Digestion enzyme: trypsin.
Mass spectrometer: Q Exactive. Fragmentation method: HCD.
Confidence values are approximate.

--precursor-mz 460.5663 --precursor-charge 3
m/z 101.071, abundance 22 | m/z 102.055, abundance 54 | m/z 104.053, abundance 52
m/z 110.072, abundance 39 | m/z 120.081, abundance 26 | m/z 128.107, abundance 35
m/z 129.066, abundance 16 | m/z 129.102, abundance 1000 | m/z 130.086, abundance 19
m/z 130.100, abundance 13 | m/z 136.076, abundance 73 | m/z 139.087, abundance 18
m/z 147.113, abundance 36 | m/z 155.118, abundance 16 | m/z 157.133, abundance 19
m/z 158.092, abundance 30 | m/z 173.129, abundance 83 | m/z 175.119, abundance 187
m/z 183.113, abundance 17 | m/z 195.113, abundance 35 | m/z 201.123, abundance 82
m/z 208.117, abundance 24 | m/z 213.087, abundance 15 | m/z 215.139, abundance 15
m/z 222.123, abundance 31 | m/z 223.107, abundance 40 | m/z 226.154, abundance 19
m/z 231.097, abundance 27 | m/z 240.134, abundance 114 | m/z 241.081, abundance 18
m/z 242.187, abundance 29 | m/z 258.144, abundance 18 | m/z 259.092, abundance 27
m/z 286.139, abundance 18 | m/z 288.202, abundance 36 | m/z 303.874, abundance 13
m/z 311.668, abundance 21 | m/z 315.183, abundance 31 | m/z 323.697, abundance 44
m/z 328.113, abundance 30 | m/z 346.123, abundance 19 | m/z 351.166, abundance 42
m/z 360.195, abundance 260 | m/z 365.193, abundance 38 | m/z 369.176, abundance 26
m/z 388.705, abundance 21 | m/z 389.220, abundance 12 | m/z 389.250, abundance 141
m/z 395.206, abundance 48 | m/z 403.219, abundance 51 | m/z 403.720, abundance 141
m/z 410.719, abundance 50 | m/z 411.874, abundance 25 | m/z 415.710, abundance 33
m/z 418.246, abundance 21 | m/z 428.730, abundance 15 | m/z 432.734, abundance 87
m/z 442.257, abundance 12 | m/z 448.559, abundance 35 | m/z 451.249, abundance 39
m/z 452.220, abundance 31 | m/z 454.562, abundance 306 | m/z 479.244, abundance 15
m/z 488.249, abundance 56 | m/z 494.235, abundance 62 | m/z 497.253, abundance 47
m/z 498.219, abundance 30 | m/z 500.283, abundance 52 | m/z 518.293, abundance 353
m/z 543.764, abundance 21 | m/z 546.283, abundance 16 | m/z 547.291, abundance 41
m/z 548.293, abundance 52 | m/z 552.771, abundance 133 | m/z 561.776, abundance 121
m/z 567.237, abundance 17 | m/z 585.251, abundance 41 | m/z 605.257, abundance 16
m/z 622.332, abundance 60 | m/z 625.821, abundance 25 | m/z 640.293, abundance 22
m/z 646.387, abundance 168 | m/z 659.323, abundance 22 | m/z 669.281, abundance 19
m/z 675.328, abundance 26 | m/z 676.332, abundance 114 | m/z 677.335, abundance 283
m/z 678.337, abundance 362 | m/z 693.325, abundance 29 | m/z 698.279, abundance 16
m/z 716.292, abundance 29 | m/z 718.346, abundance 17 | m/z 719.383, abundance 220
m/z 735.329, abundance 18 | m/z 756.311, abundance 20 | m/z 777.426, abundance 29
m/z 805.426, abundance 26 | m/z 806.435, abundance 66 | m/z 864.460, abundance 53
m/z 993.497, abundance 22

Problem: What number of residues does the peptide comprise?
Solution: It has 11 residues.

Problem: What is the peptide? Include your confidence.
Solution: EKEESMKETLR
Match confidence: almost certain, 99%
Other candidates: none

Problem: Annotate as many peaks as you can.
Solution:
102.055 a1
104.053 Imm-M
158.092 y1-NH3
175.119 y1
240.134 b2-H2O
258.144 b2
288.202 y2
315.183 y5-NH3²⁺
323.697 y5²⁺
328.113 internal EES-H2O
346.123 internal EES
369.176 b3-H2O
389.220 y6²⁺
389.250 y3
432.734 y7²⁺
454.562 precursor-H2O³⁺
488.249 y8-H2O²⁺
497.253 y8²⁺
498.219 b4-H2O
500.283 y4-H2O
518.293 y4
552.771 y9-H2O²⁺
561.776 y9²⁺
585.251 b5-H2O
625.821 y10²⁺
646.387 y5
716.292 b6-H2O
777.426 y6
864.460 y7
993.497 y8

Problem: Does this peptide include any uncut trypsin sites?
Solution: Yes; the enzyme missed 2, after K2 and K7.

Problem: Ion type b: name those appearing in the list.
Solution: b2.